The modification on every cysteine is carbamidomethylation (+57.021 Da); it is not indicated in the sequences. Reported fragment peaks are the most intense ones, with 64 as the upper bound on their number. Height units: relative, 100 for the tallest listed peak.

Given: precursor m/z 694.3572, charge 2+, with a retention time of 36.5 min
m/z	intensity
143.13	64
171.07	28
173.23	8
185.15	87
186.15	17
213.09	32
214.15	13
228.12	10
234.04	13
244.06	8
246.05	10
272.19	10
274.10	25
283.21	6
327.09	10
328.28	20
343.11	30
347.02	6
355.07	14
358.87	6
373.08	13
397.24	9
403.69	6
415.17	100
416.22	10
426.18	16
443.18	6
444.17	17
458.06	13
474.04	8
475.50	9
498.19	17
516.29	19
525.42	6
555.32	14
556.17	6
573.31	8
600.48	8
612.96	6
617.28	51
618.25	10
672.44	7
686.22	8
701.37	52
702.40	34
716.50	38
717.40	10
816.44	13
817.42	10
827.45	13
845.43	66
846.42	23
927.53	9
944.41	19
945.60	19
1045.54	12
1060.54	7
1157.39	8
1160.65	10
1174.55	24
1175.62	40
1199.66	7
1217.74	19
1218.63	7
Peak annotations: 415.17 = y5 | 516.29 = y6 +T | 617.28 = y7 +T | 716.50 = y8 +V | 358.87 = y8++ | 845.43 = y9 +E | 944.41 = y10 +V | 1045.54 = y11 +T | 1160.65 = y12 +D | 171.07 = b2 +AV | 228.12 = b3 +G | 343.11 = b4 +D | 444.17 = b5 +T | 672.44 = b7 +VE | 244.06 = y3-NH3 | 397.24 = y5-H2O | 498.19 = y6-H2O | 827.45 = y9-H2O | 927.53 = y10-NH3 | 1199.66 = y13-H2O | 426.18 = b5-H2O | 525.42 = b6-H2O | 143.13 = a2 | 618.25 = y7 iso1 | 717.40 = y8 iso1 | 846.42 = y9 iso1
Potential peptides:
1) AVGDTVEVTTPGGGK (confident)
Mods: none | Formula: C58H98N16O23 | Calculated mass: 1386.6991 Da | Precursor mass error: +0.6 ppm | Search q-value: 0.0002 | Species: Methylorubrum extorquens | Precursor neutral mass: 1386.700 Da | Order taken from the database: A1-V2, P11-K15

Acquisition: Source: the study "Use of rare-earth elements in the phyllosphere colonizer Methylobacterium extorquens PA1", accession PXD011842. Organism(s): Methylorubrum extorquens PA1. The proteins underwent trypsin digestion. Instrument: Orbitrap Fusion (fragmentation by HCD). Fragment masses are of low resolution, good to about 0.5 m/z.